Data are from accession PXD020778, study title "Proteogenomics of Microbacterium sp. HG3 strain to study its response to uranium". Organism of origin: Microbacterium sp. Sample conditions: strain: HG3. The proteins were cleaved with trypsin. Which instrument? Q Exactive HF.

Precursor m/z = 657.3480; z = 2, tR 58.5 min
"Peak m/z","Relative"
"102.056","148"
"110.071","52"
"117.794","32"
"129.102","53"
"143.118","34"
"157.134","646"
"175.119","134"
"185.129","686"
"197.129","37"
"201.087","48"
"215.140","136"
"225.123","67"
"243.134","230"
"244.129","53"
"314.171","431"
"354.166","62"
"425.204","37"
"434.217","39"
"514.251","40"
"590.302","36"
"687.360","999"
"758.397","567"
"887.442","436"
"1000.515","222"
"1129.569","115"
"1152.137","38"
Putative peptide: ALELQ[Deamidated]APGVMQR
How sure: almost certain
Other possibilities: none close
PTMs: deamidation on Q5; Formula: C56H96N16O18S; Calculated mass: 1312.6809 Da; Precursor error: +0.4 ppm; Explained intensity: 92%; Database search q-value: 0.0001; Neutral mass: 1312.681 Da
Peaks accounted for:
- 687.36: y6
- 185.13: b2
- 157.13: a2
- 758.40: y7
- 887.44: y8
- 314.17: b3
- 243.13: internal LE
- 1000.52: y9
- 102.06: immonium E
- 215.14: internal LE-CO
- 175.12: y1
- 1129.57: y10
- 225.12: internal LE-H2O
- 201.09: internal Q[Deamidated]A
- 434.22: y3
- 590.30: y5